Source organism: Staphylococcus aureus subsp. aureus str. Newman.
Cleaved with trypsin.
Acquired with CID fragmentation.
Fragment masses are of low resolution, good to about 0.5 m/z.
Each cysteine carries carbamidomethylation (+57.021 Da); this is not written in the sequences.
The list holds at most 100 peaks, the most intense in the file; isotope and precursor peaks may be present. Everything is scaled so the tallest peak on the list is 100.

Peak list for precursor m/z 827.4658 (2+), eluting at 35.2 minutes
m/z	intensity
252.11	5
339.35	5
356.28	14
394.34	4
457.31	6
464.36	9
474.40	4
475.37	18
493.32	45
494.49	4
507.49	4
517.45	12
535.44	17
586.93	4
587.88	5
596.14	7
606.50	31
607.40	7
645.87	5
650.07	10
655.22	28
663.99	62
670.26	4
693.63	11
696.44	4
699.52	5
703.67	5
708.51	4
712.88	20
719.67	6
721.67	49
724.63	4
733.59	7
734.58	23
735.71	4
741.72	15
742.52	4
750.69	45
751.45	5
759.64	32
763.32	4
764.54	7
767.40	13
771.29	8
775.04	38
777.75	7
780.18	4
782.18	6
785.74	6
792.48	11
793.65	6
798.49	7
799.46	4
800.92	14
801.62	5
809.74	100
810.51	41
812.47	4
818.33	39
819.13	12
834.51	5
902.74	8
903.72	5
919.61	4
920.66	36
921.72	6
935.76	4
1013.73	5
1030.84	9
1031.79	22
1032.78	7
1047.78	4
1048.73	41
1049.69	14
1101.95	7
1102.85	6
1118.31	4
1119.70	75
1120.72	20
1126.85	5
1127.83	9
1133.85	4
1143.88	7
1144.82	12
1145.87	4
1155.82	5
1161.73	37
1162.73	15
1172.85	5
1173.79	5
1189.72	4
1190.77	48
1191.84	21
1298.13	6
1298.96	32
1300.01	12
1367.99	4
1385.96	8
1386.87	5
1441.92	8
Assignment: LVDK[Label:13C(6)15N(2)]AAQSNLIHSNK[Label:13C(6)15N(2)] - very high, 99%
Elemental formula: C58[13C]12H120N18[15N]4O23
Error: -0.6 ppm
Matched intensity: 60%
Backbone bonds with an ion: 11 of 14
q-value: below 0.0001
Organism: Staphylococcus aureus
Peak assignments:
356.28,y3+
493.32,y4+
719.67,y6+
920.66,y8+
1048.73,y9+
1119.70,y10+
1190.77,y11+
663.99,y12++
1441.92,y13+
721.67,y13++
464.36,b4+
535.44,b5+
734.58,b7+
935.76,b9+
1161.73,b11+
1298.96,b12+
650.07,b12++
1385.96,b13+
693.63,b13++
750.69,b14++
339.35,y3-NH3+
475.37,y4-H2O+
1172.85,y11-H2O+
655.22,y12-H2O++
517.45,b5-H2O+
1143.88,b11-H2O+
1144.82,b11-NH3+
507.49,a5+
1133.85,a11+
606.50,y5+ or b6+
818.33,p-H2O++
494.49,y4+ iso1
735.71,b7+ iso1
921.72,y8+ iso1
1049.69,y9+ iso1
1120.72,y10+ iso1
1145.87,b11-NH3+ iso1
1162.73,b11+ iso1
1191.84,y11+ iso1
1300.01,b12+ iso1
1386.87,b13+ iso1